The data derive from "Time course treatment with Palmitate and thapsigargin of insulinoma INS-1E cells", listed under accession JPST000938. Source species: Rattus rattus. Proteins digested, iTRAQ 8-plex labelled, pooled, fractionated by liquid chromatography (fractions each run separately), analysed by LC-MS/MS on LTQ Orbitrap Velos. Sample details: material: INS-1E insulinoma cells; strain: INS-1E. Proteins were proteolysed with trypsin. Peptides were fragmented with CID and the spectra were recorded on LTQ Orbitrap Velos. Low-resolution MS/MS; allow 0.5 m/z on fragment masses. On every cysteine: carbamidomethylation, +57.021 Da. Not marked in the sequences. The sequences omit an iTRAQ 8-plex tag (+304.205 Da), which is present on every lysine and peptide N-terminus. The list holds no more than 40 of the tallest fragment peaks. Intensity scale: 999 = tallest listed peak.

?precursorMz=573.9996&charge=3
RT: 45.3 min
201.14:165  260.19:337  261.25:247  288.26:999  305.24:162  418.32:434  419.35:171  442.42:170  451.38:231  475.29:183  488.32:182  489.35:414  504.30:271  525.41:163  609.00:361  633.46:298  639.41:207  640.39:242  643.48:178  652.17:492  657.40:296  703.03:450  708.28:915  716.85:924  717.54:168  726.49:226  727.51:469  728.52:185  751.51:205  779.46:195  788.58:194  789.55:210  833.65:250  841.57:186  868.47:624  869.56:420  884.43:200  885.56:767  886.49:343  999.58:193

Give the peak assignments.
288.26 (y2); 418.32 (b1); 419.35 (b1 M+1); 489.35 (b2); 504.30 (y4); 609.00 (b8^2+); 633.46 (y5); 652.17 (y11^2+); 716.85 (b10^2+)

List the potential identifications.
LAIRESIESEIR
How sure: 0.98
Could also be: none close

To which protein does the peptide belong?
Transitional endoplasmic reticulum ATPase (Vcp, P46462, Rattus norvegicus), residues 697 to 708.

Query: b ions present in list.
b1, b2, b8 and b10.